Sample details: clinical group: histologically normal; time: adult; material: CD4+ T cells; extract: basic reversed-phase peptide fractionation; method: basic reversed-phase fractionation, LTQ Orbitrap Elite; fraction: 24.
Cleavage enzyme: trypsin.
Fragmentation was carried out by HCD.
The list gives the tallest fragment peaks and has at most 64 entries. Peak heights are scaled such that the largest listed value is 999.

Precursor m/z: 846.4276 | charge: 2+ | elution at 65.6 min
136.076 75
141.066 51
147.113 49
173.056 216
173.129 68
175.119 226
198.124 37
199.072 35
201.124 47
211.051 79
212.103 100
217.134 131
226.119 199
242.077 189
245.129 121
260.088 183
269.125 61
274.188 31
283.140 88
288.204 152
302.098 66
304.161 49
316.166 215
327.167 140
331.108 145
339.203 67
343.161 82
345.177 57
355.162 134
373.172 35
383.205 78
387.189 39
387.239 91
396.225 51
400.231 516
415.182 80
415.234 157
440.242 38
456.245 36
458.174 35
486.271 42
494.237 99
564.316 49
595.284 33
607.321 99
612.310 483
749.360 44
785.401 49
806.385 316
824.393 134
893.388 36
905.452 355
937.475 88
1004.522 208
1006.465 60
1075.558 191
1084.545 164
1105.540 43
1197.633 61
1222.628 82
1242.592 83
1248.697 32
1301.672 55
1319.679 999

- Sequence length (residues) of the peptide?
  Peptide length = 15 residues.

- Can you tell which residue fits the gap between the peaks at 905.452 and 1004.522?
  The gap amounts to 99.070; the matching residue is valine (V) at residue mass 99.068.

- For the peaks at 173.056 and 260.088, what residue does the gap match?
  They sit 87.032 apart, and that matches serine (S) (residue mass 87.032).

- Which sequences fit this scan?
  [Carbamyl]-ESIPFAVVGSC[Carbamidomethyl]EVVR
Estimated probability: 0.99

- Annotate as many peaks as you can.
  173.056 -> b1; 173.129 -> SI-CO internal; 175.119 -> y1; 201.124 -> SI internal; 217.134 -> PF-CO internal; 242.077 -> b2-H2O; 245.129 -> PF internal; 260.088 -> b2; 274.188 -> y2; 316.166 -> PFA internal; 345.177 -> a3; 355.162 -> b3-H2O; 373.172 -> b3; 415.234 -> PFAV internal; 749.360 -> y6; 806.385 -> y7; 905.452 -> y8; 1004.522 -> y9; 1075.558 -> y10; 1222.628 -> y11; 1301.672 -> y12-H2O; 1319.679 -> y12

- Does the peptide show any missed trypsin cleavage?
  No site was missed.

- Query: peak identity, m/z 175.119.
  Ion: y1. m/z: 175.119. Corresponds to the last residue (R), charge 1+.

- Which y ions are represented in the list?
  y1, y2, y6, y7, y8, y9, y10, y11 and y12.